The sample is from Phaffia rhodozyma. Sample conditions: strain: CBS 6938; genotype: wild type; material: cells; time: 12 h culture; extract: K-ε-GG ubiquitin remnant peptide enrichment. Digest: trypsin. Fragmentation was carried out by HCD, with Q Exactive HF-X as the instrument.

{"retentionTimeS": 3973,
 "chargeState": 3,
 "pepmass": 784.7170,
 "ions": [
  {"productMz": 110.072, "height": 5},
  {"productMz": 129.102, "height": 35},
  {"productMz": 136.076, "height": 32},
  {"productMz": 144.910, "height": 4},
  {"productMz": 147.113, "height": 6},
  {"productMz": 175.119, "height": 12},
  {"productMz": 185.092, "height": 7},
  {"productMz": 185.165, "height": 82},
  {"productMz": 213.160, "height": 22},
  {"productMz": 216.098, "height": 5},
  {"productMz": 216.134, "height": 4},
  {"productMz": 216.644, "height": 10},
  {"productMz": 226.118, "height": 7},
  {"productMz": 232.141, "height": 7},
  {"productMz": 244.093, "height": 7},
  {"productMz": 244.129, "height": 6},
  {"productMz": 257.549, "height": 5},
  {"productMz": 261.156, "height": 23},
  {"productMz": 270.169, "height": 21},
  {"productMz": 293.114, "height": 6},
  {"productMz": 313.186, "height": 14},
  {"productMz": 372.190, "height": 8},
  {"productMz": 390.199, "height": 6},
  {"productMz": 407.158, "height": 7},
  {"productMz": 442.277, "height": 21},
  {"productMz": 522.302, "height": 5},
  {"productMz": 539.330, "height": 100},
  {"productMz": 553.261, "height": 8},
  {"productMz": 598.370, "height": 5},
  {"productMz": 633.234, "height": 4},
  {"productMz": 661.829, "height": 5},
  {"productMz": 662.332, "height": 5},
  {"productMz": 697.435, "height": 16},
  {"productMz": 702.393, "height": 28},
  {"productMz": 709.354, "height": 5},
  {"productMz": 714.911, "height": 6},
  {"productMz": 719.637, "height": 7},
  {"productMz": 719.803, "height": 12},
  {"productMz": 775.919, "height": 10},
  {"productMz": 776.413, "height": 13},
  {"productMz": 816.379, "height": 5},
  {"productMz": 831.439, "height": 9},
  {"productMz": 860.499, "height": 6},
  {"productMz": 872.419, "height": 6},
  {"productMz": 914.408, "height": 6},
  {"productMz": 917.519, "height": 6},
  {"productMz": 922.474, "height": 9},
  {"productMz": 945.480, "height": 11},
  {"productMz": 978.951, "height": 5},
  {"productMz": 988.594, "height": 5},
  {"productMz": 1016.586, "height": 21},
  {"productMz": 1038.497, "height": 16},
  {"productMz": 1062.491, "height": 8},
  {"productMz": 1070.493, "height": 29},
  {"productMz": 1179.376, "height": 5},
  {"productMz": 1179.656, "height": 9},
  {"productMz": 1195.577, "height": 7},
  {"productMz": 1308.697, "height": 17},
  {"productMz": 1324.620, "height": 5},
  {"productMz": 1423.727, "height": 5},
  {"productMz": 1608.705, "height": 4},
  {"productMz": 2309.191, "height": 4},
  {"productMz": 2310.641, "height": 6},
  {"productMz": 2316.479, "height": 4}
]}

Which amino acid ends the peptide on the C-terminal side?
Arginine (R)

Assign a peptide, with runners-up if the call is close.
LVPSKPM[+15.9949]C[+57.0215]VESYNEYPPLGR - 0.99

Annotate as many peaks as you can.
539.330 [y(5)], 185.165 [a(2)], 136.076 [imm. Y], 1070.493 [y(18)^2], 702.393 [y(6)], 213.160 [b(2)], 270.169 [y(5)^2], 442.277 [y(4)], 1038.497 [y(18)-CH4SO^2], 313.186 [int(PSK)], 175.119 [y(1)], 945.480 [y(8)], 831.439 [y(7)], 407.158 [int(YNE)], 244.093 [int(NE)], 232.141 [y(2)], 185.092 [int(PS)], 1195.577 [y(10)], 914.408 [y(15)^2], 293.114 [int(EY)], 216.098 [int(NE-CO)], 522.302 [y(5)-NH3], 1324.620 [y(11)], 633.234 [int(PM[+15.9949]C[+57.0215]VE)], 216.134 [int(SK)]
Further peaks fit a co-eluting peptide: RGGTLLVYGVYENK [z=2] - 147.113 [y(1)], 261.156 [y(2)], 390.199 [y(3)], 553.261 [y(4)], 598.370 [b(6)], 697.435 [b(7)], 709.354 [y(6)], 860.499 [b(8)], 872.419 [y(7)], 917.519 [b(9)], 1016.586 [b(10)], 1179.656 [b(11)], 1308.697 [b(12)]